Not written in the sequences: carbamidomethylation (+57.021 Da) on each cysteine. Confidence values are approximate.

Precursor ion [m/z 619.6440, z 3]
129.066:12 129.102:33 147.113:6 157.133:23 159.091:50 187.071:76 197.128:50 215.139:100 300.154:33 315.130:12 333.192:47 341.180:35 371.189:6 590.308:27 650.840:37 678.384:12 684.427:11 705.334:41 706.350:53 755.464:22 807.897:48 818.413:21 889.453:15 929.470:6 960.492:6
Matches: {"EIGEQPDKAALDAWWK": "99%"}
PTMs: none
Molecular formula: C85H125N21O26
Calculated mass: 1855.9105 Da
Intensity explained: 83%
Bond coverage: 10 of 15
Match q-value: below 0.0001
Species: Pseudomonas putida
Order not shown by the fragments: E1-I2, E4-Q5, P6-K8, A13-W14
Marked peaks: y1 at 147.11, y2 at 333.19, y4 at 590.31, y5 at 705.33, y6 at 818.41, y7 at 889.45, y8 at 960.49, y11++ at 650.84, y14++ at 807.90, b3 at 300.15, y1-H2O at 129.10, y12-NH3++ at 706.35, a2 at 215.14, internal GE at 187.07, internal GEQ at 315.13, internal PDK at 341.18, internal AALD at 371.19, immonium W at 159.09

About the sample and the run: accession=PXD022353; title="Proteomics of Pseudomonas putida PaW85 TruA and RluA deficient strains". The sample comes from Pseudomonas putida KT2440. Sample details: strain: PaW85 (KT2440 isogenic); material: whole cells; genotype: rluA deletion; medium: M9 glucose + casamino acids; time: mid-log phase. The enzyme used for digestion was trypsin. Mass spectrometer used: LTQ Orbitrap XL.